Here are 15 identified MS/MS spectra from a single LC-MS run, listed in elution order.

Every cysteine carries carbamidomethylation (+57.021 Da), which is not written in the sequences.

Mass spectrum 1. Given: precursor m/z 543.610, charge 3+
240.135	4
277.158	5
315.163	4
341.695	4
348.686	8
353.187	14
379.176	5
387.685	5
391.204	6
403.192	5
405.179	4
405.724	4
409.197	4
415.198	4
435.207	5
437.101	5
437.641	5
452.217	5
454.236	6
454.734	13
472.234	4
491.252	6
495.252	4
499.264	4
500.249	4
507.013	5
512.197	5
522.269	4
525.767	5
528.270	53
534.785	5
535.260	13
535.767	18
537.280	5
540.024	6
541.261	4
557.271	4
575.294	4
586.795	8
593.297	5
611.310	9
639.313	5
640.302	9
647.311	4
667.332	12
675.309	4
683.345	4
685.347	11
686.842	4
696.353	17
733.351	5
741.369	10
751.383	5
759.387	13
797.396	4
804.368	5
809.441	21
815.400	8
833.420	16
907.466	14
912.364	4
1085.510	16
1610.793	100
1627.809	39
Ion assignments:
mz,ion
696.353,y5
348.686,y5(2+)
809.441,y6
522.269,y8(2+)
586.795,y9(2+)
686.842,y11(2+)
240.135,b2-17
639.313,b6-18
640.302,b6-17
733.351,b12-17(2+)
Assignment: QKEAEAYLYEKEK
Confidence: 0.90
Mods: none | Calculated monoisotopic mass: 1627.8094 Da | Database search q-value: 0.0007 | Measured neutral mass: 1627.808 Da

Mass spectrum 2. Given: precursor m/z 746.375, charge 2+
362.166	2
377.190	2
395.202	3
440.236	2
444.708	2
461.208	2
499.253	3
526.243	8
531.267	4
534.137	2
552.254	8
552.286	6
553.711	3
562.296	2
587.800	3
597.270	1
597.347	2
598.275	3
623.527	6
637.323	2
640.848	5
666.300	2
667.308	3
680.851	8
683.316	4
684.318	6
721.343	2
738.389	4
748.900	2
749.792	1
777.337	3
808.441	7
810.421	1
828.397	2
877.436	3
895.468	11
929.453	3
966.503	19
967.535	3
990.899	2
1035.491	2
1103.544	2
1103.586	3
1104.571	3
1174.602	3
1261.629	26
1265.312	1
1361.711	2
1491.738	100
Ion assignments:
mz,ion
808.441,y6
895.468,y7
966.503,y8
1103.544,y9
552.286,y9(2+)
1174.602,y10
587.800,y10(2+)
1261.629,y11
680.851,y12(2+)
526.243,b5
597.270,b6
684.318,b7
877.436,y7-18
666.300,b7-18
1035.491,b10-18
1491.738,precursor
395.202,internal VSAH
Assignment: MVSAHASQQIYTR
Confidence: 0.99
Mods: none | Calculated monoisotopic mass: 1490.7300 Da | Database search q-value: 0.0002 | Measured neutral mass: 1490.735 Da

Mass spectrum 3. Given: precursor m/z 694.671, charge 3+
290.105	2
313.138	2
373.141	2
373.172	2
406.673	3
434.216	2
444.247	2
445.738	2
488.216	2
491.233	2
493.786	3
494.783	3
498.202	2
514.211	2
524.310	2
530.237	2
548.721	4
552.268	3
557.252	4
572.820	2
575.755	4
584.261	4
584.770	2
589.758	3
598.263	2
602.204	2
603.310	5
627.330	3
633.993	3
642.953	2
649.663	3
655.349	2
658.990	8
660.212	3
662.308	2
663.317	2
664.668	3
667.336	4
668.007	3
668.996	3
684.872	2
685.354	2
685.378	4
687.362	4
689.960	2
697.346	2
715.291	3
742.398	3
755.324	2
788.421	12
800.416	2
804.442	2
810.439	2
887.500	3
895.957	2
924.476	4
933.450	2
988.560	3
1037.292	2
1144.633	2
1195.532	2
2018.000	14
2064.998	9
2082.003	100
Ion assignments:
mz,ion
603.310,y5
788.421,y7
887.500,y8
444.247,y8(2+)
493.786,y9(2+)
1144.633,y11
572.820,y11(2+)
684.872,y13(2+)
895.957,y17(2+)
924.476,y18(2+)
498.202,b10(2+)
548.721,b11(2+)
1195.532,b12
598.263,b12(2+)
2082.003,precursor
Assignment: M(ox)SGGDHIHSGTVVGKLEGER
Confidence: 0.90
Mods: oxidation on M1 | Calculated monoisotopic mass: 2080.9960 Da | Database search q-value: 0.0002 | Measured neutral mass: 2080.991 Da

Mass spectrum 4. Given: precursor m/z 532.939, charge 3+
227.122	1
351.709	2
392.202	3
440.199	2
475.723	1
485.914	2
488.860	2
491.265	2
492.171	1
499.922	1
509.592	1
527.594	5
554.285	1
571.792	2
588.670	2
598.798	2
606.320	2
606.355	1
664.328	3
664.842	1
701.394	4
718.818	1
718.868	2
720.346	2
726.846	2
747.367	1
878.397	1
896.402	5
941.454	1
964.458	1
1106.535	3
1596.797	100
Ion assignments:
mz,ion
392.202,y3
491.265,y4
701.394,y6
606.320,y10(2+)
896.402,b8
1106.535,b10
718.868,y12-18(2+)
878.397,b8-18
440.199,b8-17(2+)
1596.797,precursor
Assignment: AAQDHMKNPLVMNK
Confidence: 0.90
Mods: none | Calculated monoisotopic mass: 1595.7912 Da | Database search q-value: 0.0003 | Measured neutral mass: 1595.795 Da

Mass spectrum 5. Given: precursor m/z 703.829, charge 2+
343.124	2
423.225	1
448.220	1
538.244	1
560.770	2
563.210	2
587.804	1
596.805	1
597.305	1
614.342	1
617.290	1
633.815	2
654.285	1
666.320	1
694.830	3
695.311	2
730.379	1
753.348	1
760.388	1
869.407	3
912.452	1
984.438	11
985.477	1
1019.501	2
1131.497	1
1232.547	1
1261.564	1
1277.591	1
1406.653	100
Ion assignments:
mz,ion
423.225,y3
538.244,y4
596.805,y10(2+)
343.124,b3
869.407,b8
984.438,b9
1131.497,b10
587.804,y10-18(2+)
666.320,b6-17
694.830,precursor-18(2+)
695.311,precursor-17(2+)
1406.653,precursor
597.305,y10(2+) iso1
Assignment: (ac)-GDQIARGEDFEK
Confidence: 0.90
Mods: acetylation on the N-terminus | Calculated monoisotopic mass: 1405.6474 Da | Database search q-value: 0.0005 | Measured neutral mass: 1405.643 Da

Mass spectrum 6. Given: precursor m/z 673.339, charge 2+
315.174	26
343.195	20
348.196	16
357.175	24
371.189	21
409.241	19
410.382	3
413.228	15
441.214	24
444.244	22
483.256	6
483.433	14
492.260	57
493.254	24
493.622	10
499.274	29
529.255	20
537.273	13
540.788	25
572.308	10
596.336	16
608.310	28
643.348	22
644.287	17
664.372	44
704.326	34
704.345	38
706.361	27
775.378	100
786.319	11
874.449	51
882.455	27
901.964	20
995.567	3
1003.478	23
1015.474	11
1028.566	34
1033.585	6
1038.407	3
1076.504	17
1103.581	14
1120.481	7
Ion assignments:
mz,ion
492.260,y4
704.345,y6
775.378,y7
874.449,y8
1003.478,y9
343.195,b4
529.255,y10-17(2+)
Assignment: ASIAEVAPDPYGR
Confidence: 0.90
Mods: none | Calculated monoisotopic mass: 1344.6674 Da | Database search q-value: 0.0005 | Measured neutral mass: 1344.663 Da

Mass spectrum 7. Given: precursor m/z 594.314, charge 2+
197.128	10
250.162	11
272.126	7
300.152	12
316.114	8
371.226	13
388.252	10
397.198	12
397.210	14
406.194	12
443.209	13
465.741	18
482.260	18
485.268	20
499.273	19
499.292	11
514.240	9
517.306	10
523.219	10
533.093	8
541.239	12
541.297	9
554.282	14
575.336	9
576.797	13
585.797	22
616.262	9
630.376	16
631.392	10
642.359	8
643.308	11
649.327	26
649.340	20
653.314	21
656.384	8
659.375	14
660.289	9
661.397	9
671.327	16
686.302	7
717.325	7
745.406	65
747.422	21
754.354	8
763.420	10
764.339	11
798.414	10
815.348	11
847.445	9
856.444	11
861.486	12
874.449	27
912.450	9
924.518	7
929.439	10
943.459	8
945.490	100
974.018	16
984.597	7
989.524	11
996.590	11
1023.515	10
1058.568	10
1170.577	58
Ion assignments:
mz,ion
388.252,y3
517.306,y4
630.376,y5
745.406,y6
874.449,y7
945.490,y8
1058.568,y9
443.209,b4
671.327,b6
371.226,y3-17
499.292,y4-18
856.444,y7-18
653.314,b6-18
1023.515,b9-18
585.797,precursor-17(2+)
316.114,internal AED
Assignment: ELAEDIEQLK
Confidence: 0.99
Mods: none | Calculated monoisotopic mass: 1186.6081 Da | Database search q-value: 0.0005 | Measured neutral mass: 1186.613 Da

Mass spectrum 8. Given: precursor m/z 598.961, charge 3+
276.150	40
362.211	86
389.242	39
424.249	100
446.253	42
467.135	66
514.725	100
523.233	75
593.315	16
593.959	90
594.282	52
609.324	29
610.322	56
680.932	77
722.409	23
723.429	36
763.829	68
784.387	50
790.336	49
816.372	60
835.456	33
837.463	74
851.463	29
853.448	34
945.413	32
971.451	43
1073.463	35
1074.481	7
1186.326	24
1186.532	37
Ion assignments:
mz,ion
276.150,y2
389.242,y3
446.253,y4
609.324,y5
722.409,y6
851.463,y7
1073.463,b9
1186.532,b10
424.249,b4-18
816.372,b14-17(2+)
Assignment: KDVVDEEEEIYGLEK
Confidence: 0.90
Mods: none | Calculated monoisotopic mass: 1793.8571 Da | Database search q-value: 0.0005 | Measured neutral mass: 1793.861 Da

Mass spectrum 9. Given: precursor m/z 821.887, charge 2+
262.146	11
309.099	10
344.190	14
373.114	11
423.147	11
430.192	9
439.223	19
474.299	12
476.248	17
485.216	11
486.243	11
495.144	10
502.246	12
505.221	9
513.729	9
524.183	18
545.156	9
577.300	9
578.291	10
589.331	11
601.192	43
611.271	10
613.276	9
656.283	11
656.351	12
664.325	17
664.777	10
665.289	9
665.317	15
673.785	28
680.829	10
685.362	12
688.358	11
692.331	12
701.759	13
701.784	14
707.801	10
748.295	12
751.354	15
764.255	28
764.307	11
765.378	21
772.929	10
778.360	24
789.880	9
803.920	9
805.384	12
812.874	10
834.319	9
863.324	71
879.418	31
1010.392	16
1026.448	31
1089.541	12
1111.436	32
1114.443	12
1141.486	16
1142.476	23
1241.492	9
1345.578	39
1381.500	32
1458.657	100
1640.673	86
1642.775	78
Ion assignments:
mz,ion
262.146,y2
476.248,y4
577.300,y5
664.325,y6
765.378,y7
879.418,y9
1026.448,y10
513.729,y10(2+)
1141.486,y11
1345.578,y13
1458.657,y14
344.190,y3-17
805.384,y8-17
505.221,y10-17(2+)
664.777,y13-17(2+)
812.874,precursor-18(2+)
1642.775,precursor
Assignment: ALIGFDM(ox)GGTSTDVSR
Confidence: 0.99
Mods: oxidation on M7 | Calculated monoisotopic mass: 1641.7668 Da | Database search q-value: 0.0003 | Measured neutral mass: 1641.759 Da

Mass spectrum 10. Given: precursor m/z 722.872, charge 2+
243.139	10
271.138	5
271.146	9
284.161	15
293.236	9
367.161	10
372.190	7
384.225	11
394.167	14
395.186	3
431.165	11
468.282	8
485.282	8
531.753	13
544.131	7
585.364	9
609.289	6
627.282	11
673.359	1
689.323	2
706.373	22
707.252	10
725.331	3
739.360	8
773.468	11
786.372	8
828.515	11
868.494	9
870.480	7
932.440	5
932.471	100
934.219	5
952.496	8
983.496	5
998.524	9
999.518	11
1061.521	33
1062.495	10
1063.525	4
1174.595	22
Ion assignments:
mz,ion
706.373,y6
932.471,y8
1061.521,y9
1174.595,y10
271.138,b3
384.225,b4
739.360,b7
Assignment: GNVLEPEGM(ox)IEIK
Confidence: 0.90
Mods: oxidation on M9 | Calculated monoisotopic mass: 1443.7279 Da | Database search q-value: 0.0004 | Measured neutral mass: 1443.729 Da

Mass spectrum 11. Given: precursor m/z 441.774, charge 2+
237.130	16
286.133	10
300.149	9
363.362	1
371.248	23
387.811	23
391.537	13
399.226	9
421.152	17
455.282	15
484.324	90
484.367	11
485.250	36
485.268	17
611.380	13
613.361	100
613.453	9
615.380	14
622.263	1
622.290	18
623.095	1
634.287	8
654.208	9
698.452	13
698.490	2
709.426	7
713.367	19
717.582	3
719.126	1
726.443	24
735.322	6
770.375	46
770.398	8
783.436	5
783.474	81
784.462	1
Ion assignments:
mz,ion
484.324,y4
613.361,y5
726.443,y6
783.474,y7
399.226,b4
611.380,b6
709.426,y6-17
Assignment: VGIELVPR
Confidence: 0.99
Mods: none | Calculated monoisotopic mass: 881.5335 Da | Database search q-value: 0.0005 | Measured neutral mass: 881.533 Da

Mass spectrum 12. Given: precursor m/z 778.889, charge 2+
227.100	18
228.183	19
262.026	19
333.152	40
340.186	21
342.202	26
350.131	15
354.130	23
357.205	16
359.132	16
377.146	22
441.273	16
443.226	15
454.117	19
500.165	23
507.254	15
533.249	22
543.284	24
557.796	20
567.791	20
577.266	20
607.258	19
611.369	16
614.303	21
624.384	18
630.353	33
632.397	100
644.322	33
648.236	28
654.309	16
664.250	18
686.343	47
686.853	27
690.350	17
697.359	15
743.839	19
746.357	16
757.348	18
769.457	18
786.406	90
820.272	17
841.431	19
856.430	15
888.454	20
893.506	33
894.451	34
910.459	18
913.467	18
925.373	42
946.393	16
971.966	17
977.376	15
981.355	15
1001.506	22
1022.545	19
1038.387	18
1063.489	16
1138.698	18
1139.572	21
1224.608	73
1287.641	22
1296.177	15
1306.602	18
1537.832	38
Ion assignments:
mz,ion
632.397,y6
893.506,y8
1022.545,y9
1224.608,y11
686.343,y12(2+)
333.152,b3
664.250,b6
925.373,b8
1306.602,b12-17
350.131,internal FSD
Assignment: ANFSDENFSVIVSK
Confidence: 0.90
Mods: none | Calculated monoisotopic mass: 1555.7518 Da | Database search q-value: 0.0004 | Measured neutral mass: 1555.763 Da

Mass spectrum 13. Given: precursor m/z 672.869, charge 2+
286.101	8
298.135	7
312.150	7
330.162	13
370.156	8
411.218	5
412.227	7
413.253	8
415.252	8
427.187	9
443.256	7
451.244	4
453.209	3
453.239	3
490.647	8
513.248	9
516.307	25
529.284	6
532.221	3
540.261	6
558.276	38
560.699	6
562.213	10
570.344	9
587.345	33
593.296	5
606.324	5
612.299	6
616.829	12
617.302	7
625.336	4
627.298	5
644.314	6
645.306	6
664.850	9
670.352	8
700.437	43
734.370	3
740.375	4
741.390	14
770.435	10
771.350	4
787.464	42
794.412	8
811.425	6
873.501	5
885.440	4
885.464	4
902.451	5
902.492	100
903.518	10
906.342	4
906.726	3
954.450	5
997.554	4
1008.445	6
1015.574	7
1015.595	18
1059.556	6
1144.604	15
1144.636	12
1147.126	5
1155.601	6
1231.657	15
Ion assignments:
mz,ion
516.307,y4
587.345,y5
700.437,y6
787.464,y7
902.492,y8
1015.574,y9
1144.636,y10
1231.657,y11
330.162,b3
443.256,b4
558.276,b5
645.306,b6
770.435,y7-17
885.464,y8-17
997.554,y9-18
312.150,b3-18
540.261,b5-18
627.298,b6-18
740.375,b7-18
811.425,b8-18
415.252,a4
Assignment: LSELDSIAQQIK
Confidence: 0.99
Mods: none | Calculated monoisotopic mass: 1343.7296 Da | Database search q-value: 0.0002 | Measured neutral mass: 1343.723 Da

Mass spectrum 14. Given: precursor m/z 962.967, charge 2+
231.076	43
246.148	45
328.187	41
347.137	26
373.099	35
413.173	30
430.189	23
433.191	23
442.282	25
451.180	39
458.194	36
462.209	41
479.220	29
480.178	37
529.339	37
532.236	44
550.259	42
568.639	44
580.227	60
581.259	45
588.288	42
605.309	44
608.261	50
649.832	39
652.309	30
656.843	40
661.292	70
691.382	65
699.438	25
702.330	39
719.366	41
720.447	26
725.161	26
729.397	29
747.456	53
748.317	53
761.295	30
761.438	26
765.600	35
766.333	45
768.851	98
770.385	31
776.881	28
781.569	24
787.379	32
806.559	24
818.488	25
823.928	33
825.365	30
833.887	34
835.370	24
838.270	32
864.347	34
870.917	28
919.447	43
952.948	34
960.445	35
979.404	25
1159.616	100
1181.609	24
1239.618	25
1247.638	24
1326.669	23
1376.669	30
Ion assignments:
mz,ion
529.339,y5
747.456,y7
818.488,y8
1159.616,y11
479.220,b4
550.259,b5
766.333,b7
532.236,b5-18
661.292,b6-18
748.317,b7-18
Assignment: VSYEAESPDEAAFVIAAR
Confidence: 0.90
Mods: none | Calculated monoisotopic mass: 1923.9214 Da | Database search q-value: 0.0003 | Measured neutral mass: 1923.919 Da

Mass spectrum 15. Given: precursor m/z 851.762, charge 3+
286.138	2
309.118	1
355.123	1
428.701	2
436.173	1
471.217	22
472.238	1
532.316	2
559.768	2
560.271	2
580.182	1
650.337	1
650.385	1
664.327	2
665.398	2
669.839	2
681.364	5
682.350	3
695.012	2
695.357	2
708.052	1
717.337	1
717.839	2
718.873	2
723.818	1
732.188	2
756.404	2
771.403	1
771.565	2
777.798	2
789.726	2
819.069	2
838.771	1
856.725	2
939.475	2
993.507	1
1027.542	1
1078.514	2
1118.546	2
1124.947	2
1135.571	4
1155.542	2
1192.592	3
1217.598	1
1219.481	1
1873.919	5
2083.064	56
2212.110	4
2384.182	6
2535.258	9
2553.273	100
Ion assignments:
mz,ion
1118.546,y10
559.768,y10(2+)
1217.598,y11
717.337,y13(2+)
993.507,y18(2+)
2083.064,y19
2212.110,y20
471.217,b5
681.364,b7
428.701,y8-18(2+)
664.327,b7-17
2553.273,precursor
650.385,internal PLPLTQ
560.271,y10(2+) iso1
717.839,y13(2+) iso1
Assignment: VANGEPLPLTQSEVPFSGHAFEAR
Confidence: 0.90
Mods: none | Calculated monoisotopic mass: 2552.2660 Da | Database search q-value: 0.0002 | Measured neutral mass: 2552.264 Da

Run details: Sample from Nicotiana benthamiana. Proteins were proteolysed with trypsin.